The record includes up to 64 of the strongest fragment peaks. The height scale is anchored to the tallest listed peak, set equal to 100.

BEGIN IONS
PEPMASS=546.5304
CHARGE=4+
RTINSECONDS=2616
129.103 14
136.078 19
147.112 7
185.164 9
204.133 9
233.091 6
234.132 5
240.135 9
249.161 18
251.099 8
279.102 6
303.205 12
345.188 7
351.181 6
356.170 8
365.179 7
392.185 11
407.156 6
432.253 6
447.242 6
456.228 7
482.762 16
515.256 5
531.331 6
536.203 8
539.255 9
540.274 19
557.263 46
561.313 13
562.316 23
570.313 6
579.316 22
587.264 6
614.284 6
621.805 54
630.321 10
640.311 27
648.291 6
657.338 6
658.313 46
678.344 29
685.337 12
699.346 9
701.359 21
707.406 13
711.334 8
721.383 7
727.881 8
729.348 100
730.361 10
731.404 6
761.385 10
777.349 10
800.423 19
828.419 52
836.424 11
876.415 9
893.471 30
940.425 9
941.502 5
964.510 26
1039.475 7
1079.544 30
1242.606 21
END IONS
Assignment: TSRPDTAVIYDAGEKFEVGK (99%)
Mass error: +0.9 ppm
Share of listed intensity explained: 75%
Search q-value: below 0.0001
Precursor neutral mass: 2182.092 Da
Order taken from the database: T1-R3, P4-D5, G13-E14
Fragment ions:
| m/z | ion |
|---|---|
| 129.103 | y1-H2O+ |
| 136.078 | immonium Y |
| 147.112 | y1+ |
| 204.133 | y2+ |
| 303.205 | y3+ |
| 345.188 | b3+ |
| 356.170 | b7-H2O++ |
| 365.179 | b7++ |
| 392.185 | int(IYD) |
| 407.156 | int(YDAG) |
| 432.253 | y4+ |
| 447.242 | y8++ |
| 482.762 | y9++ |
| 539.255 | b5-H2O+ |
| 540.274 | y10++ |
| 557.263 | b5+ |
| 561.313 | y5-H2O+ |
| 579.316 | y5+ |
| 621.805 | y11++ |
| 630.321 | a6+ |
| 640.311 | b6-H2O+ |
| 658.313 | b6+ |
| 678.344 | y12++ |
| 701.359 | a7+ |
| 707.406 | y6+ |
| 711.334 | b7-H2O+ |
| 727.881 | y13++ |
| 729.348 | b7+ |
| 800.423 | a8+ |
| 828.419 | b8+ |
| 893.471 | y8+ |
| 941.502 | b9+ |
| 964.510 | y9+ |
| 1079.544 | y10+ |
| 1242.606 | y11+ |

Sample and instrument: The sample material stems from Cyprinus carpio. Experimental condition: material: skin mucus; treatment: Ichthyophthirius multifiliis exposure by cohabitation; time: 1 day post-exposure; group: exposed 1 day. Proteins were proteolysed with trypsin. The spectra were recorded on TripleTOF 5600.